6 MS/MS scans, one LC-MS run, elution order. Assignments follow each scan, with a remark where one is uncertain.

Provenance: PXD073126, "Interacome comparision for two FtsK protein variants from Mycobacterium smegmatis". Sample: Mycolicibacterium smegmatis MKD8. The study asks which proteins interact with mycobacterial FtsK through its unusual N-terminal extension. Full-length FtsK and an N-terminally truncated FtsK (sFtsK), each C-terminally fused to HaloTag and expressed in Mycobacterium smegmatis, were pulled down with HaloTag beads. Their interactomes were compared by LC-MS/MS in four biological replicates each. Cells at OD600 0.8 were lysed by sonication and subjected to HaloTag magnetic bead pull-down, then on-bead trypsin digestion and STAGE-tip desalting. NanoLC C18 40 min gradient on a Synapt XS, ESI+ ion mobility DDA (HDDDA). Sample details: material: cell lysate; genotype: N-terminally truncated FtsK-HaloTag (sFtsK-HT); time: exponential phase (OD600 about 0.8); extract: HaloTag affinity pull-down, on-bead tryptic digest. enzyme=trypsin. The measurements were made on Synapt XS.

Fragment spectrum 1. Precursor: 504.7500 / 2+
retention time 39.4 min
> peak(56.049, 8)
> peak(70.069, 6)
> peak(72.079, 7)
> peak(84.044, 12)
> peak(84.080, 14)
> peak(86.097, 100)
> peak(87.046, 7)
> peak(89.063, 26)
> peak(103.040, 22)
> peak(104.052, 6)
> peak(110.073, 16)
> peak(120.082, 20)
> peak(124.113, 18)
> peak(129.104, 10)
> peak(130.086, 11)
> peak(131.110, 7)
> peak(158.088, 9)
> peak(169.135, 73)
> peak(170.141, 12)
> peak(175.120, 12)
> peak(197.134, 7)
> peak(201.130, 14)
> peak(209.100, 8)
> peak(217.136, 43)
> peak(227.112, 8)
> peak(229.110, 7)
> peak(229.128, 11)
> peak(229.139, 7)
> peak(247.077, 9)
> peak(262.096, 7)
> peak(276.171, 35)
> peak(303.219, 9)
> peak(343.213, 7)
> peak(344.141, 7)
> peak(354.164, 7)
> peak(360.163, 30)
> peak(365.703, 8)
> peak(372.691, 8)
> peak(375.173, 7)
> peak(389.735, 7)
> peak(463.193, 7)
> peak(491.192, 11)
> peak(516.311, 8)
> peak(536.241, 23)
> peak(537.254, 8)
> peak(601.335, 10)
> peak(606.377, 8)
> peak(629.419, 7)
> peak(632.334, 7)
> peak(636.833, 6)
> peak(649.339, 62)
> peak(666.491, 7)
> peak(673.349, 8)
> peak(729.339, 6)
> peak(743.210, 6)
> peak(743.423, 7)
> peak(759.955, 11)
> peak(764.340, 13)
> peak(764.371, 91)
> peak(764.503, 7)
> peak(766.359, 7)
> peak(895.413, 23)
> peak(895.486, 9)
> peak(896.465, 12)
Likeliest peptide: LMDLMETR
Confidence: 0.99
Precursor error: +7.4 ppm; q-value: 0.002; Protein's organism: Mycolicibacterium smegmatis; Precursor neutral mass: 1007.485 Da; Order taken from the database: L4-E6
Identified fragments:
> peak(56.049, 8) (?)
> peak(70.069, 6) (?)
> peak(72.079, 7) (?)
> peak(84.044, 12) (imm(E-H2O))
> peak(84.080, 14) (?)
> peak(86.097, 100) (imm(L/I))
> peak(87.046, 7) (?)
> peak(89.063, 26) (?)
> peak(103.040, 22) (?)
> peak(104.052, 6) (imm(M))
> peak(110.073, 16) (?)
> peak(120.082, 20) (?)
> peak(124.113, 18) (?)
> peak(129.104, 10) (?)
> peak(130.086, 11) (?)
> peak(131.110, 7) (?)
> peak(158.088, 9) (?)
> peak(169.135, 73) (?)
> peak(170.141, 12) (?)
> peak(175.120, 12) (y1)
> peak(197.134, 7) (?)
> peak(201.130, 14) (?)
> peak(209.100, 8) (?)
> peak(217.136, 43) (a2)
> peak(227.112, 8) (?)
> peak(229.110, 7) (?)
> peak(229.128, 11) (?)
> peak(229.139, 7) (?)
> peak(247.077, 9) (int(MD))
> peak(262.096, 7) (?)
> peak(276.171, 35) (y2)
> peak(303.219, 9) (?)
> peak(343.213, 7) (?)
> peak(344.141, 7) (?)
> peak(354.164, 7) (?)
> peak(360.163, 30) (b3)
> peak(365.703, 8) (?)
> peak(372.691, 8) (?)
> peak(375.173, 7) (?)
> peak(389.735, 7) (?)
> peak(463.193, 7) (?)
> peak(491.192, 11) (?)
> peak(516.311, 8) (?)
> peak(536.241, 23) (?)
> peak(537.254, 8) (?)
> peak(601.335, 10) (?)
> peak(606.377, 8) (?)
> peak(629.419, 7) (?)
> peak(632.334, 7) (?)
> peak(636.833, 6) (?)
> peak(649.339, 62) (y5)
> peak(666.491, 7) (?)
> peak(673.349, 8) (?)
> peak(729.339, 6) (?)
> peak(743.210, 6) (?)
> peak(743.423, 7) (?)
> peak(759.955, 11) (?)
> peak(764.340, 13) (?)
> peak(764.371, 91) (y6)
> peak(764.503, 7) (?)
> peak(766.359, 7) (?)
> peak(895.413, 23) (y7)
> peak(895.486, 9) (?)
> peak(896.465, 12) (?)

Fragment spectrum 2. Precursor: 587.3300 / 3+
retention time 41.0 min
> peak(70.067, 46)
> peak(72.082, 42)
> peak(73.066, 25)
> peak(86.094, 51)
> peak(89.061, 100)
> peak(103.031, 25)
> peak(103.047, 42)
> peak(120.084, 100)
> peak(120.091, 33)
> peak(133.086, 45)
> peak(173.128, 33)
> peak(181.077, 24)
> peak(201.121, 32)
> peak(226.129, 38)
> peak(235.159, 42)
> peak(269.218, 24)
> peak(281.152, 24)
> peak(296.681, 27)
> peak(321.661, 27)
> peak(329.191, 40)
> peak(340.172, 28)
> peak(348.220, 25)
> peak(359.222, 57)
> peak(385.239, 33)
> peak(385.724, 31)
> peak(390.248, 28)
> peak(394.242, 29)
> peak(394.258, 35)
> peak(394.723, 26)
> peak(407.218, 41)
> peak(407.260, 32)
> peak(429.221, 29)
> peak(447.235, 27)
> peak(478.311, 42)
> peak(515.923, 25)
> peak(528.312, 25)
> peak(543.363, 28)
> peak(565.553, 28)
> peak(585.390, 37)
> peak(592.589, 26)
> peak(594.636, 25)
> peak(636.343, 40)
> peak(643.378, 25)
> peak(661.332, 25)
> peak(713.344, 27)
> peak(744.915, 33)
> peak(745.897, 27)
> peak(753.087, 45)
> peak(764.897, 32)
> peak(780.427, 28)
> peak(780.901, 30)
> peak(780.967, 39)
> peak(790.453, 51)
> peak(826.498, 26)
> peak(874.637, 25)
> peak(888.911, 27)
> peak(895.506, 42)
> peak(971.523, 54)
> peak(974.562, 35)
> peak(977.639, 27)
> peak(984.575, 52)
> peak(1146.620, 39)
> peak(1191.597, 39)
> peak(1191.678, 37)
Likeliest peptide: TVAANLTDALEGSTLKR
Confidence: 0.90
Precursor error: +11.7 ppm; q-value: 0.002; Protein's organism: Mycolicibacterium smegmatis; Precursor neutral mass: 1758.968 Da; Order taken from the database: T1-V2, A4-D8, A9-L10, E11-R17
Identified fragments:
> peak(70.067, 46) (?)
> peak(72.082, 42) (imm(V))
> peak(73.066, 25) (?)
> peak(86.094, 51) (imm(L/I))
> peak(89.061, 100) (?)
> peak(103.031, 25) (?)
> peak(103.047, 42) (?)
> peak(120.084, 100) (?)
> peak(120.091, 33) (?)
> peak(133.086, 45) (?)
> peak(173.128, 33) (a2)
> peak(181.077, 24) (?)
> peak(201.121, 32) (b2)
> peak(226.129, 38) (?)
> peak(235.159, 42) (?)
> peak(269.218, 24) (?)
> peak(281.152, 24) (?)
> peak(296.681, 27) (?)
> peak(321.661, 27) (?)
> peak(329.191, 40) (?)
> peak(340.172, 28) (?)
> peak(348.220, 25) (?)
> peak(359.222, 57) (?)
> peak(385.239, 33) (?)
> peak(385.724, 31) (?)
> peak(390.248, 28) (?)
> peak(394.242, 29) (?)
> peak(394.258, 35) (?)
> peak(394.723, 26) (?)
> peak(407.218, 41) (?)
> peak(407.260, 32) (?)
> peak(429.221, 29) (?)
> peak(447.235, 27) (?)
> peak(478.311, 42) (?)
> peak(515.923, 25) (?)
> peak(528.312, 25) (?)
> peak(543.363, 28) (?)
> peak(565.553, 28) (?)
> peak(585.390, 37) (?)
> peak(592.589, 26) (?)
> peak(594.636, 25) (?)
> peak(636.343, 40) (?)
> peak(643.378, 25) (y6-H2O)
> peak(661.332, 25) (?)
> peak(713.344, 27) (?)
> peak(744.915, 33) (y14(2+))
> peak(745.897, 27) (?)
> peak(753.087, 45) (?)
> peak(764.897, 32) (?)
> peak(780.427, 28) (y15(2+))
> peak(780.901, 30) (?)
> peak(780.967, 39) (?)
> peak(790.453, 51) (y7)
> peak(826.498, 26) (?)
> peak(874.637, 25) (?)
> peak(888.911, 27) (?)
> peak(895.506, 42) (?)
> peak(971.523, 54) (?)
> peak(974.562, 35) (y9)
> peak(977.639, 27) (?)
> peak(984.575, 52) (?)
> peak(1146.620, 39) (?)
> peak(1191.597, 39) (?)
> peak(1191.678, 37) (?)

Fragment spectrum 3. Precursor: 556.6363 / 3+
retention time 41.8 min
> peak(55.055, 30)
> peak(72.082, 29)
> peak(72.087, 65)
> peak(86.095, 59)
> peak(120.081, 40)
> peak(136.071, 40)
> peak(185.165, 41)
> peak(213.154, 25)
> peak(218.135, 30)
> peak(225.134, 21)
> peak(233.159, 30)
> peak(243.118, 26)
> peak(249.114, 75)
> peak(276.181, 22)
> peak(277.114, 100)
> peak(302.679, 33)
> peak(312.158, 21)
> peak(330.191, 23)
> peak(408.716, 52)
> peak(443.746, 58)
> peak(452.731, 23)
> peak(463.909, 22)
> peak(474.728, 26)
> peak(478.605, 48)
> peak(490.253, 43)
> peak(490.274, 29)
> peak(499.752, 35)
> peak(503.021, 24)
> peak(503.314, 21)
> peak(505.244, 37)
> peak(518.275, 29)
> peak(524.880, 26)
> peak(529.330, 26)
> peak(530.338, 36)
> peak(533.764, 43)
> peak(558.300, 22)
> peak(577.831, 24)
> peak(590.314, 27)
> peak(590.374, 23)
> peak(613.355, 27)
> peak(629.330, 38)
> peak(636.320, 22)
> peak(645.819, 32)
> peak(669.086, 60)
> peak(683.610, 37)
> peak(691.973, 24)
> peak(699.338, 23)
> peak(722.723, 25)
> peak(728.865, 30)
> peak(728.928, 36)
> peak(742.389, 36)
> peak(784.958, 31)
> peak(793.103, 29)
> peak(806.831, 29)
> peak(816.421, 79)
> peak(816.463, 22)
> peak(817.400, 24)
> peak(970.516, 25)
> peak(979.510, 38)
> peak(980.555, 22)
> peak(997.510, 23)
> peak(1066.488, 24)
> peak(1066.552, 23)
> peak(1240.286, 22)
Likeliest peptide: VLFELSYPDEKTAR
Confidence: 0.90
Precursor error: +18.2 ppm; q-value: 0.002; Protein's organism: Mycolicibacterium smegmatis; Precursor neutral mass: 1666.887 Da; Order taken from the database: V1-E4, P8-D9, E10-R14
Identified fragments:
> peak(55.055, 30) (?)
> peak(72.082, 29) (imm(V))
> peak(72.087, 65) (?)
> peak(86.095, 59) (imm(L/I))
> peak(120.081, 40) (imm(F))
> peak(136.071, 40) (?)
> peak(185.165, 41) (a2)
> peak(213.154, 25) (?)
> peak(218.135, 30) (?)
> peak(225.134, 21) (?)
> peak(233.159, 30) (?)
> peak(243.118, 26) (?)
> peak(249.114, 75) (?)
> peak(276.181, 22) (?)
> peak(277.114, 100) (?)
> peak(302.679, 33) (y5(2+))
> peak(312.158, 21) (?)
> peak(330.191, 23) (?)
> peak(408.716, 52) (y7(2+))
> peak(443.746, 58) (?)
> peak(452.731, 23) (?)
> peak(463.909, 22) (?)
> peak(474.728, 26) (?)
> peak(478.605, 48) (?)
> peak(490.253, 43) (y8(2+))
> peak(490.274, 29) (?)
> peak(499.752, 35) (?)
> peak(503.021, 24) (?)
> peak(503.314, 21) (?)
> peak(505.244, 37) (?)
> peak(518.275, 29) (?)
> peak(524.880, 26) (?)
> peak(529.330, 26) (?)
> peak(530.338, 36) (?)
> peak(533.764, 43) (y9(2+))
> peak(558.300, 22) (?)
> peak(577.831, 24) (?)
> peak(590.314, 27) (y10(2+))
> peak(590.374, 23) (?)
> peak(613.355, 27) (?)
> peak(629.330, 38) (?)
> peak(636.320, 22) (?)
> peak(645.819, 32) (y11-H2O(2+))
> peak(669.086, 60) (?)
> peak(683.610, 37) (?)
> peak(691.973, 24) (?)
> peak(699.338, 23) (?)
> peak(722.723, 25) (?)
> peak(728.865, 30) (?)
> peak(728.928, 36) (?)
> peak(742.389, 36) (?)
> peak(784.958, 31) (?)
> peak(793.103, 29) (?)
> peak(806.831, 29) (?)
> peak(816.421, 79) (y7)
> peak(816.463, 22) (?)
> peak(817.400, 24) (?)
> peak(970.516, 25) (?)
> peak(979.510, 38) (y8)
> peak(980.555, 22) (?)
> peak(997.510, 23) (?)
> peak(1066.488, 24) (?)
> peak(1066.552, 23) (?)
> peak(1240.286, 22) (?)

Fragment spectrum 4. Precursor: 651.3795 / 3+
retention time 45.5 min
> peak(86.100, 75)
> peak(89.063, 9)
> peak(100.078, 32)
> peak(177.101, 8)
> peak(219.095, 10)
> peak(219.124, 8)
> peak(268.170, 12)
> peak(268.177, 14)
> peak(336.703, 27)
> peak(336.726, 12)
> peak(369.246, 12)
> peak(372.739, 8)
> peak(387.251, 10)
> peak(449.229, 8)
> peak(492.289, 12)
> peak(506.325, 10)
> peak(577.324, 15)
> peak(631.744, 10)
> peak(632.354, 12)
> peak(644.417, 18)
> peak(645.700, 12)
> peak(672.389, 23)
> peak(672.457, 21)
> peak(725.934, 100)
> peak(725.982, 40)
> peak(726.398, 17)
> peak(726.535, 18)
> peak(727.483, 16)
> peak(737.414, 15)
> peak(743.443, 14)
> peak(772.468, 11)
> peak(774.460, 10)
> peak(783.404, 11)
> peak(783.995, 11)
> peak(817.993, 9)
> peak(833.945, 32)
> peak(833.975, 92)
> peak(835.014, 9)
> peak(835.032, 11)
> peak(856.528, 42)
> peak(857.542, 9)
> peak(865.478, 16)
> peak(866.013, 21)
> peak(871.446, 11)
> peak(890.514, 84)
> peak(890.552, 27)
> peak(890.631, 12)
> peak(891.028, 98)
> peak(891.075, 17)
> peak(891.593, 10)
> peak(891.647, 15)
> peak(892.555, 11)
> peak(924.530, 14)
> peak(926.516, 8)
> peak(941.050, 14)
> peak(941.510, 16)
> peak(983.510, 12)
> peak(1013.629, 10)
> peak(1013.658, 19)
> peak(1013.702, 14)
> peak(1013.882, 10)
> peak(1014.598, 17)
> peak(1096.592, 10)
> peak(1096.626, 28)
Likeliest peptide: ATITDPRDIILAPVISEK
Confidence: 0.90
Precursor error: +9.0 ppm; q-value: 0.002; Protein's organism: Mycolicibacterium smegmatis; Precursor neutral mass: 1951.117 Da; Order taken from the database: T4-D5, P6-I9, P13-K18
Identified fragments:
> peak(86.100, 75) (?)
> peak(89.063, 9) (?)
> peak(100.078, 32) (?)
> peak(177.101, 8) (?)
> peak(219.095, 10) (?)
> peak(219.124, 8) (?)
> peak(268.170, 12) (b3-H2O)
> peak(268.177, 14) (?)
> peak(336.703, 27) (y6(2+))
> peak(336.726, 12) (?)
> peak(369.246, 12) (?)
> peak(372.739, 8) (?)
> peak(387.251, 10) (?)
> peak(449.229, 8) (?)
> peak(492.289, 12) (?)
> peak(506.325, 10) (?)
> peak(577.324, 15) (?)
> peak(631.744, 10) (?)
> peak(632.354, 12) (b12-NH3(2+))
> peak(644.417, 18) (?)
> peak(645.700, 12) (precursor-NH3(3+))
> peak(672.389, 23) (y6)
> peak(672.457, 21) (?)
> peak(725.934, 100) (y13(2+))
> peak(725.982, 40) (?)
> peak(726.398, 17) (y7-NH3)
> peak(726.535, 18) (?)
> peak(727.483, 16) (?)
> peak(737.414, 15) (?)
> peak(743.443, 14) (y7)
> peak(772.468, 11) (?)
> peak(774.460, 10) (?)
> peak(783.404, 11) (?)
> peak(783.995, 11) (?)
> peak(817.993, 9) (?)
> peak(833.945, 32) (?)
> peak(833.975, 92) (y15(2+))
> peak(835.014, 9) (?)
> peak(835.032, 11) (?)
> peak(856.528, 42) (y8)
> peak(857.542, 9) (?)
> peak(865.478, 16) (?)
> peak(866.013, 21) (?)
> peak(871.446, 11) (?)
> peak(890.514, 84) (y16(2+))
> peak(890.552, 27) (?)
> peak(890.631, 12) (?)
> peak(891.028, 98) (?)
> peak(891.075, 17) (?)
> peak(891.593, 10) (?)
> peak(891.647, 15) (?)
> peak(892.555, 11) (?)
> peak(924.530, 14) (?)
> peak(926.516, 8) (?)
> peak(941.050, 14) (y17(2+))
> peak(941.510, 16) (?)
> peak(983.510, 12) (b9)
> peak(1013.629, 10) (?)
> peak(1013.658, 19) (?)
> peak(1013.702, 14) (?)
> peak(1013.882, 10) (?)
> peak(1014.598, 17) (?)
> peak(1096.592, 10) (b10)
> peak(1096.626, 28) (?)

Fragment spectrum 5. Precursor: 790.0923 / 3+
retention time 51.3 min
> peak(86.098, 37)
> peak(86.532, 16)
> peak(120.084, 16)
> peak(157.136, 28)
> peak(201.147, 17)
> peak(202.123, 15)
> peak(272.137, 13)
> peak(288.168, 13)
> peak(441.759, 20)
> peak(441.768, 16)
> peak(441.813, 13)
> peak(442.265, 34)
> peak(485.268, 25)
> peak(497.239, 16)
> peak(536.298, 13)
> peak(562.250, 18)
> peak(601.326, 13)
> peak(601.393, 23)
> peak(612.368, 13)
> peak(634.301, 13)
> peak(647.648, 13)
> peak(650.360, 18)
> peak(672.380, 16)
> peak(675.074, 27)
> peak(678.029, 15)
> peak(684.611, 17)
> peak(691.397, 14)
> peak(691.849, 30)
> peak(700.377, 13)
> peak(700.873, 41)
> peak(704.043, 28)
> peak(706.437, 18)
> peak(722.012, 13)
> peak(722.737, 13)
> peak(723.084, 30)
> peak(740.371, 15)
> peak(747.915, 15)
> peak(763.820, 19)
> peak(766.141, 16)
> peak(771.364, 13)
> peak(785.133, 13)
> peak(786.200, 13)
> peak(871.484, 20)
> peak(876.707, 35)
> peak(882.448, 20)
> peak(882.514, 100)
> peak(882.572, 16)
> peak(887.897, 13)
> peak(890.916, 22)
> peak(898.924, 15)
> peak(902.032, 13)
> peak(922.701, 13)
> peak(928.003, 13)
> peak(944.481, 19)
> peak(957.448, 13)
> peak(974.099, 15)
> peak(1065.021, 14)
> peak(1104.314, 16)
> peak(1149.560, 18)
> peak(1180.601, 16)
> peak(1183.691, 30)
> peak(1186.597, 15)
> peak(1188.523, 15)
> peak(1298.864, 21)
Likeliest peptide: IAAGPDVADFIDITSPIAANIQR
Confidence: 0.60
Competing matches: another sequence or form 0.40
Precursor neutral mass: 2367.255 Da
Identified fragments:
> peak(86.098, 37) (imm(L/I))
> peak(86.532, 16) (?)
> peak(120.084, 16) (?)
> peak(157.136, 28) (a2)
> peak(201.147, 17) (?)
> peak(202.123, 15) (?)
> peak(272.137, 13) (?)
> peak(288.168, 13) (?)
> peak(441.759, 20) (y8(2+))
> peak(441.768, 16) (?)
> peak(441.813, 13) (?)
> peak(442.265, 34) (?)
> peak(485.268, 25) (y9(2+))
> peak(497.239, 16) (?)
> peak(536.298, 13) (?)
> peak(562.250, 18) (?)
> peak(601.326, 13) (?)
> peak(601.393, 23) (?)
> peak(612.368, 13) (?)
> peak(634.301, 13) (?)
> peak(647.648, 13) (?)
> peak(650.360, 18) (?)
> peak(672.380, 16) (y6)
> peak(675.074, 27) (?)
> peak(678.029, 15) (?)
> peak(684.611, 17) (?)
> peak(691.397, 14) (?)
> peak(691.849, 30) (?)
> peak(700.377, 13) (?)
> peak(700.873, 41) (?)
> peak(704.043, 28) (?)
> peak(706.437, 18) (?)
> peak(722.012, 13) (?)
> peak(722.737, 13) (?)
> peak(723.084, 30) (?)
> peak(740.371, 15) (?)
> peak(747.915, 15) (?)
> peak(763.820, 19) (?)
> peak(766.141, 16) (?)
> peak(771.364, 13) (?)
> peak(785.133, 13) (?)
> peak(786.200, 13) (?)
> peak(871.484, 20) (?)
> peak(876.707, 35) (?)
> peak(882.448, 20) (?)
> peak(882.514, 100) (y8)
> peak(882.572, 16) (?)
> peak(887.897, 13) (?)
> peak(890.916, 22) (?)
> peak(898.924, 15) (?)
> peak(902.032, 13) (?)
> peak(922.701, 13) (?)
> peak(928.003, 13) (?)
> peak(944.481, 19) (?)
> peak(957.448, 13) (?)
> peak(974.099, 15) (?)
> peak(1065.021, 14) (?)
> peak(1104.314, 16) (?)
> peak(1149.560, 18) (?)
> peak(1180.601, 16) (?)
> peak(1183.691, 30) (y11)
> peak(1186.597, 15) (?)
> peak(1188.523, 15) (?)
> peak(1298.864, 21) (?)

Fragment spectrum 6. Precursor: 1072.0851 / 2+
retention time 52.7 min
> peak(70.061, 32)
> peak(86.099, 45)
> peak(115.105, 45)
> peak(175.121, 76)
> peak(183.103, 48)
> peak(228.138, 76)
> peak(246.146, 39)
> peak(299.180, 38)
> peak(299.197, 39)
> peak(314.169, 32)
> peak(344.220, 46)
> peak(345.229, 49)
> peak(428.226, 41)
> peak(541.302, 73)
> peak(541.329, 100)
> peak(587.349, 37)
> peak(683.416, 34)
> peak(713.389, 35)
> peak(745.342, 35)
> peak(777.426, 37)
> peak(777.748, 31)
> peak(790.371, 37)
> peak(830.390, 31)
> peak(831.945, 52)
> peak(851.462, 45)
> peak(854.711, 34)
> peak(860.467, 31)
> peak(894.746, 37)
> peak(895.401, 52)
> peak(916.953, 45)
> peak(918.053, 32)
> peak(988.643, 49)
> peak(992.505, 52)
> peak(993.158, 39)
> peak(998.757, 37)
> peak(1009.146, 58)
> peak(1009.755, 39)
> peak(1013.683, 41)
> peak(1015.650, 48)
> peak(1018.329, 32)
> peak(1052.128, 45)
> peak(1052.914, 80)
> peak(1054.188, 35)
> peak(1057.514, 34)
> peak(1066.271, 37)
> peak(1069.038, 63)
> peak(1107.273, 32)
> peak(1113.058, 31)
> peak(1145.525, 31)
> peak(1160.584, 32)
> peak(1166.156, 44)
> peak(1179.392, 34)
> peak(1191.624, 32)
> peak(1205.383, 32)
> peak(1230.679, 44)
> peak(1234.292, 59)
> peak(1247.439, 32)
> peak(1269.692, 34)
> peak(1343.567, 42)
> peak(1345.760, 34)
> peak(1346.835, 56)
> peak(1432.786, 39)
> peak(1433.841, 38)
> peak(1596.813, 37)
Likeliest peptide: NLAELAVSDPAAFTALVDVAR
Confidence: 0.90
Precursor error: +11.0 ppm; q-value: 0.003; Protein's organism: Mycolicibacterium smegmatis; Precursor neutral mass: 2142.156 Da; Order taken from the database: N1-L2, A6-D9, P10-D18, V19-A20
Identified fragments:
> peak(70.061, 32) (?)
> peak(86.099, 45) (imm(L/I))
> peak(115.105, 45) (?)
> peak(175.121, 76) (y1)
> peak(183.103, 48) (?)
> peak(228.138, 76) (b2)
> peak(246.146, 39) (?)
> peak(299.180, 38) (b3)
> peak(299.197, 39) (?)
> peak(314.169, 32) (?)
> peak(344.220, 46) (?)
> peak(345.229, 49) (y3)
> peak(428.226, 41) (b4)
> peak(541.302, 73) (b5)
> peak(541.329, 100) (?)
> peak(587.349, 37) (?)
> peak(683.416, 34) (?)
> peak(713.389, 35) (?)
> peak(745.342, 35) (?)
> peak(777.426, 37) (?)
> peak(777.748, 31) (?)
> peak(790.371, 37) (?)
> peak(830.390, 31) (?)
> peak(831.945, 52) (?)
> peak(851.462, 45) (?)
> peak(854.711, 34) (?)
> peak(860.467, 31) (?)
> peak(894.746, 37) (?)
> peak(895.401, 52) (?)
> peak(916.953, 45) (?)
> peak(918.053, 32) (?)
> peak(988.643, 49) (?)
> peak(992.505, 52) (b10-H2O)
> peak(993.158, 39) (?)
> peak(998.757, 37) (?)
> peak(1009.146, 58) (?)
> peak(1009.755, 39) (?)
> peak(1013.683, 41) (?)
> peak(1015.650, 48) (?)
> peak(1018.329, 32) (?)
> peak(1052.128, 45) (?)
> peak(1052.914, 80) (?)
> peak(1054.188, 35) (?)
> peak(1057.514, 34) (?)
> peak(1066.271, 37) (?)
> peak(1069.038, 63) (?)
> peak(1107.273, 32) (?)
> peak(1113.058, 31) (?)
> peak(1145.525, 31) (?)
> peak(1160.584, 32) (?)
> peak(1166.156, 44) (?)
> peak(1179.392, 34) (?)
> peak(1191.624, 32) (?)
> peak(1205.383, 32) (?)
> peak(1230.679, 44) (y12)
> peak(1234.292, 59) (?)
> peak(1247.439, 32) (?)
> peak(1269.692, 34) (?)
> peak(1343.567, 42) (?)
> peak(1345.760, 34) (?)
> peak(1346.835, 56) (?)
> peak(1432.786, 39) (?)
> peak(1433.841, 38) (?)
> peak(1596.813, 37) (?)